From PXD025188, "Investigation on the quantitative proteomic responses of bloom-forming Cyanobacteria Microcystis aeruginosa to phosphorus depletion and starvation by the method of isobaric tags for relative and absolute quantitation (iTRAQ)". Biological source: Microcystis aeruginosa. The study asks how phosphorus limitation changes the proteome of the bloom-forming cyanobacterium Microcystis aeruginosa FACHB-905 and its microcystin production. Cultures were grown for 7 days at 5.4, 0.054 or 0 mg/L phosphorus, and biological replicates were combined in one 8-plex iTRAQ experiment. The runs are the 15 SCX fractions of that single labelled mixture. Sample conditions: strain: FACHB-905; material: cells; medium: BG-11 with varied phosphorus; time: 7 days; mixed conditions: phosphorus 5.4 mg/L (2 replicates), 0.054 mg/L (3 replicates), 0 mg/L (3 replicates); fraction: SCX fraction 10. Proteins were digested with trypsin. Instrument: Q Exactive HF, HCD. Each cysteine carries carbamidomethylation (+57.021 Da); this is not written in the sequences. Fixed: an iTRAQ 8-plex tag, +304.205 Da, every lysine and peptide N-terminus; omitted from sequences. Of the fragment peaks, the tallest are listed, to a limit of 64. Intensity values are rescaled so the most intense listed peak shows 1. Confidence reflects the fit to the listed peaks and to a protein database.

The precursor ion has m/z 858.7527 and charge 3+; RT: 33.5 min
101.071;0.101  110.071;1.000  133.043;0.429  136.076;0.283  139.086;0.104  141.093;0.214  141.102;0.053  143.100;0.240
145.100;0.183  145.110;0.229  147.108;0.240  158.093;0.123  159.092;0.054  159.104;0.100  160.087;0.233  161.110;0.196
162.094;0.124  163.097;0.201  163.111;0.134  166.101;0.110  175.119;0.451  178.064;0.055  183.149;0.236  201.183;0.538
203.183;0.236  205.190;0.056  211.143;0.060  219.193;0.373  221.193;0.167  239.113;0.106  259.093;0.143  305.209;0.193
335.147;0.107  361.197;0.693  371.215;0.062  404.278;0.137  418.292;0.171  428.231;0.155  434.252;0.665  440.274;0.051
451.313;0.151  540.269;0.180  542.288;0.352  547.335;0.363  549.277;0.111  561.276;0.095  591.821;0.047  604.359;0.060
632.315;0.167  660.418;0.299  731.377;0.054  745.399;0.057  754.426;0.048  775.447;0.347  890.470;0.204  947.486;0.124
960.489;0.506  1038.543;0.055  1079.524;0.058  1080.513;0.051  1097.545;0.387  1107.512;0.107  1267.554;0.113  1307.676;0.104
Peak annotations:
  110.071 Imm-H
  133.043 Imm-C(cam)
  158.093 y1-NH3
  159.092 Imm-W
  175.119 y1
  183.149 internal PI-CO
  211.143 internal PI
  239.113 internal HT
  305.209 cleaved tag
  361.197 y2
  434.252 b1
  540.269 y9-H2O(2+)
  547.335 b2
  549.277 y9(2+)
  561.276 y4
  632.315 y5
  660.418 b3
  745.399 y6
  775.447 b4
  890.470 b5
  947.486 b6
  960.489 y8
  1079.524 y9-H2O
  1080.513 y9-NH3
  1097.545 y9
  1107.512 b7
  1267.554 b8
  1307.676 y11
What it could be:
1. ELLDN(deam)GCCPIHTNLAAEWR (secure, 99%)
Modified residues: deamidation on N5
Theoretical neutral mass: 2573.2309 Da
Mass error: +2.1 ppm
Matched intensity: 56%
From protein: Methionine--tRNA ligase (metS, B0JSE9)
Position in protein: 143-161
Organism: Microcystis aeruginosa
Precursor neutral mass: 2573.236 Da
Order taken from the database: P9-I10, T12-N13, A16-E17